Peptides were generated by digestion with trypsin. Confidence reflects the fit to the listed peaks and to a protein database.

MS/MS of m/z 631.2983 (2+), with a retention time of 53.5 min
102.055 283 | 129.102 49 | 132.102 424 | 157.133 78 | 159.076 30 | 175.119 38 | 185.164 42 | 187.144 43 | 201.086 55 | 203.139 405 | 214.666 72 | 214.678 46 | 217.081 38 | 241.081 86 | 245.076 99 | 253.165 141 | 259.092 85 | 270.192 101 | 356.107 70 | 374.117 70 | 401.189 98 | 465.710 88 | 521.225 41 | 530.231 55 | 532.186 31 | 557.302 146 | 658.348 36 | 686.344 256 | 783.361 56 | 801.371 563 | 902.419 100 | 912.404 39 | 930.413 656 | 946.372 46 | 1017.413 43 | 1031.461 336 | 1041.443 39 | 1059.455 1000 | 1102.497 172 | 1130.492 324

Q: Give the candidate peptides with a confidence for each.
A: IRTGEEDEEAL
Probability correct: 99%

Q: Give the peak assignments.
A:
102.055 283 imm(E) | 129.102 49 unknown | 132.102 424 y1 | 157.133 78 unknown | 159.076 30 int. TG | 175.119 38 unknown | 185.164 42 unknown | 187.144 43 unknown | 201.086 55 int. EA | 203.139 405 y2 | 214.666 72 unknown | 214.678 46 unknown | 217.081 38 int. ED-CO | 241.081 86 int. EE-H2O | 245.076 99 int. ED | 253.165 141 b2-NH3 | 259.092 85 int. EE | 270.192 101 b2 | 356.107 70 int. EED-H2O | 374.117 70 int. EED | 401.189 98 b7++ | 465.710 88 b8++ | 521.225 41 b9-H2O++ | 530.231 55 b9++ | 532.186 31 unknown | 557.302 146 b5 | 658.348 36 a6 | 686.344 256 b6 | 783.361 56 b7-H2O | 801.371 563 b7 | 902.419 100 a8 | 912.404 39 b8-H2O | 930.413 656 b8 | 946.372 46 unknown | 1017.413 43 unknown | 1031.461 336 a9 | 1041.443 39 b9-H2O | 1059.455 1000 b9 | 1102.497 172 a10 | 1130.492 324 b10

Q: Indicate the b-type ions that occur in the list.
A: b2, b5, b6, b7, b8, b9 and b10.

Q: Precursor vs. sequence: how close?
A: The expected m/z is 631.2990, making the error -1.1 ppm.

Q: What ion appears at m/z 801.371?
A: The ion b7 accounts for m/z 801.371: the first 7 residues (IRTGEED), charge 1+.

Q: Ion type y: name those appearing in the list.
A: y1 and y2.